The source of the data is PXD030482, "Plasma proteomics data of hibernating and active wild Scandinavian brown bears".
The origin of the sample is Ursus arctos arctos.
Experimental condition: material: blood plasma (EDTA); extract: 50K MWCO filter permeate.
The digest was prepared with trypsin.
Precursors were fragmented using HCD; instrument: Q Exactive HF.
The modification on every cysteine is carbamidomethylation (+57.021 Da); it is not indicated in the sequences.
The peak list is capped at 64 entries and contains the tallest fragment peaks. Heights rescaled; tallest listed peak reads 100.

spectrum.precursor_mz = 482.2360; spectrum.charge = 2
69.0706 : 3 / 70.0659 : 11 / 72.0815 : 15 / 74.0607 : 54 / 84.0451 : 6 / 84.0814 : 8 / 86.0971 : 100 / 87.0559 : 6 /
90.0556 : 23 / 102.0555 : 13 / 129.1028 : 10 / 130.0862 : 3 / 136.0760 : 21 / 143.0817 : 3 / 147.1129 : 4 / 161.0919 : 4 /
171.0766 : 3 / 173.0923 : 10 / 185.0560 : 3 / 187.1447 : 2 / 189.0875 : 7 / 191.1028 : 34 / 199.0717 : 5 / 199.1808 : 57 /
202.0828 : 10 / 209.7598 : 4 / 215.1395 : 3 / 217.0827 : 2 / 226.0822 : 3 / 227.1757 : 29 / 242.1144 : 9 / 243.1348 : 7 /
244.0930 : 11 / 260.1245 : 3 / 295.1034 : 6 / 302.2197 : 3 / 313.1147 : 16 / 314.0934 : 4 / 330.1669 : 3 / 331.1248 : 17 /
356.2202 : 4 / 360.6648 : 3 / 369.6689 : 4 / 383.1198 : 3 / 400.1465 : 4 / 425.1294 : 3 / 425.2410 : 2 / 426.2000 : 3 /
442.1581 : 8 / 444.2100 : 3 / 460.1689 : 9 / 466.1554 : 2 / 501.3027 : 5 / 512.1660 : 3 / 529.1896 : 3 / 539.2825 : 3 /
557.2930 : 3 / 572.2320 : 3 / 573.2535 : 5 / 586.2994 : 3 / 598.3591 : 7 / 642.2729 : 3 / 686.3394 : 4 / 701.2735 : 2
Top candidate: ILESNESTA
P(correct): 0.99
Other possibilities: none in contention
Elemental formula: C39H66N10O18
Monoisotopic mass: 962.4557 Da
Bond coverage: 6 of 8
Residues whose order the peaks leave open: S4-N5
Fragment ions: 74.06 = imm. T, 84.05 = imm. E-H2O, 86.10 = imm. L/I, 87.06 = imm. N, 90.06 = y1, 102.06 = imm. E, 161.09 = internal-ST-CO, 171.08 = internal-ST-H2O, 173.09 = y2-H2O, 189.09 = internal-ST, 191.10 = y2, 199.07 = internal-ES-H2O, 199.18 = a2, 202.08 = internal-SN, 215.14 = internal-LE-CO, 217.08 = internal-ES, 226.08 = internal-NE-H2O, 227.18 = b2, 243.13 = internal-LE, 244.09 = internal-NE, 260.12 = y3-H2O, 313.11 = internal-ESN-H2O, 330.17 = internal-LES, 331.12 = internal-ESN, 356.22 = b3, 425.24 = b4-H2O, 444.21 = internal-LESN, 460.17 = internal-ESNE, 539.28 = b5-H2O, 557.29 = b5, 686.34 = b6